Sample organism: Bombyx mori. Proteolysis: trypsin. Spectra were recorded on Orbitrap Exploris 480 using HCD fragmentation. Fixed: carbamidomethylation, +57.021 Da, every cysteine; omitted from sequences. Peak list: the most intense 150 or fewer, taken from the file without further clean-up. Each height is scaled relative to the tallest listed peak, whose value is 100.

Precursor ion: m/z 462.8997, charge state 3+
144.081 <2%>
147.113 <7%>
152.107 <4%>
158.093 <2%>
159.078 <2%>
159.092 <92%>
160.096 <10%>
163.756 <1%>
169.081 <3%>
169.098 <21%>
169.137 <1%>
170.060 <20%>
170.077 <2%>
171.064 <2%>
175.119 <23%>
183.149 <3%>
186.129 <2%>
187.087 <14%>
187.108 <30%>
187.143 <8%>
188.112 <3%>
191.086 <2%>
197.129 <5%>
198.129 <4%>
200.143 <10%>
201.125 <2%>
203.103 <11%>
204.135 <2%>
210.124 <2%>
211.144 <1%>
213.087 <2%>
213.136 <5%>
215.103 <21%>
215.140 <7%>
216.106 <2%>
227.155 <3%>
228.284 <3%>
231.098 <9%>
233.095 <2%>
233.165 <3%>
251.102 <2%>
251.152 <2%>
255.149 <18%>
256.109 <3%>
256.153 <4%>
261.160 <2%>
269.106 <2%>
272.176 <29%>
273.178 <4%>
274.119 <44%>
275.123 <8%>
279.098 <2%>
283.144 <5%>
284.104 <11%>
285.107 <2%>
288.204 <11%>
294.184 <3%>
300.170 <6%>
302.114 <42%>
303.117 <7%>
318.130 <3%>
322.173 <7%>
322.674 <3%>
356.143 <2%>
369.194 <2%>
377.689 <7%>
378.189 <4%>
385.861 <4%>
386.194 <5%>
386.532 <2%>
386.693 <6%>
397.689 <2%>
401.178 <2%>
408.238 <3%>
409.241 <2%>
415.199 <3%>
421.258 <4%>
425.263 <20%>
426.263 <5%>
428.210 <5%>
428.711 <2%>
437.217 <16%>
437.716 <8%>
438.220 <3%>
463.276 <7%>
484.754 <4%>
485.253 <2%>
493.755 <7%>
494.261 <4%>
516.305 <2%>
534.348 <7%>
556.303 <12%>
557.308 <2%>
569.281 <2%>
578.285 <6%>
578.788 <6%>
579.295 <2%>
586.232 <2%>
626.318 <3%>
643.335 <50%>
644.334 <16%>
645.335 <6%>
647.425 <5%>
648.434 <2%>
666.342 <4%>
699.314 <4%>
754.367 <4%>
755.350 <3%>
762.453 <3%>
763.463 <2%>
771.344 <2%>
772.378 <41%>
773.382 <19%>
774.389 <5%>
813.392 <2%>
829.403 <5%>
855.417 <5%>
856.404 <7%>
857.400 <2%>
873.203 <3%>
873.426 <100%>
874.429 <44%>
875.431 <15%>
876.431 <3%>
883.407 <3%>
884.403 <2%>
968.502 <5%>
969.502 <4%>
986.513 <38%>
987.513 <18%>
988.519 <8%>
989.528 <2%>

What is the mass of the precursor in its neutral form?
The expression (m/z − 1.00728) × 3 evaluates to 1385.677 Da.

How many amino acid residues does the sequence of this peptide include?
Number of residues: 11.

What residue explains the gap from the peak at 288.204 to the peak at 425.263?
Here the gap is 137.059, a match for histidine (H) with its residue mass of 137.059.

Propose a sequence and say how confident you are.
1. VDWLTESMHLR - 99%

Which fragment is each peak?
873.426 y7 | 159.092 immonium W | 643.335 y5 | 274.119 int. DW-CO | 874.429 y7 13C | 302.114 int. DW | 772.378 y6 | 986.513 y8 | 187.108 a2 | 272.176 int. WL-CO | 175.119 y1 | 215.103 b2 | 425.263 y3 | 773.382 y6 13C | 987.513 y8 13C | 644.334 y5 13C | 437.217 y7^2+ | 875.431 y7 13C2 | 556.303 y4 | 203.103 int. TE-CO | 288.204 y2 | 160.096 immonium W 13C | 231.098 int. TE | 187.143 int. LT-CO | 437.716 y7^2+ 13C | 988.519 y8 13C2 | 275.123 int. DW-CO 13C | 377.689 y6-H2O^2+ | 215.140 int. LT | 322.173 y5^2+ | 303.117 int. DW 13C | 493.755 y8^2+ | 856.404 y7-NH3 | 645.335 y5 13C2 | 578.285 y9-NH3^2+ | 300.170 int. WL | 578.788 y9-NH3^2+ 13C | 386.693 y6^2+ | 968.502 y8-H2O | 774.389 y6 13C2 | 855.417 y7-H2O | 426.263 y3 13C | 213.136 y3^2+ | 197.129 int. LT-H2O | 428.210 y7-H2O^2+ | 484.754 y8-H2O^2+ | 754.367 y6-H2O | 969.502 y8-H2O 13C | 494.261 y8^2+ 13C | 273.178 int. WL-CO 13C | 378.189 y6-H2O^2+ 13C | 322.674 y5^2+ 13C | 318.130 int. TES | 408.238 y3-NH3 | 438.220 y7^2+ 13C2 | 415.199 int. DWL | 188.112 a2 13C | 876.431 y7 13C3 | 755.350 y6-NH3 | 557.308 y4 13C | 158.093 y1-NH3 | 251.152 int. HL | 216.106 b2 13C | 857.400 y7-NH3 13C | 213.087 int. TE-H2O | 485.253 y8-H2O^2+ 13C | 989.528 y8 13C3 | 269.106 int. MH | 428.711 y7-H2O^2+ 13C | 409.241 y3-NH3 13C

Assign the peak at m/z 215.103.
m/z: 215.103 | Ion: b2 | Description: the first 2 residues (VD), charge 1+

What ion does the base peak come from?
Ion y7 is the peak at m/z 873.426: the last 7 residues (TESMHLR), charge 1+.

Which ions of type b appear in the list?
b2.

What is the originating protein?
Eukaryotic initiation factor 4A (692781, Q1HPW2), residues 299 to 309.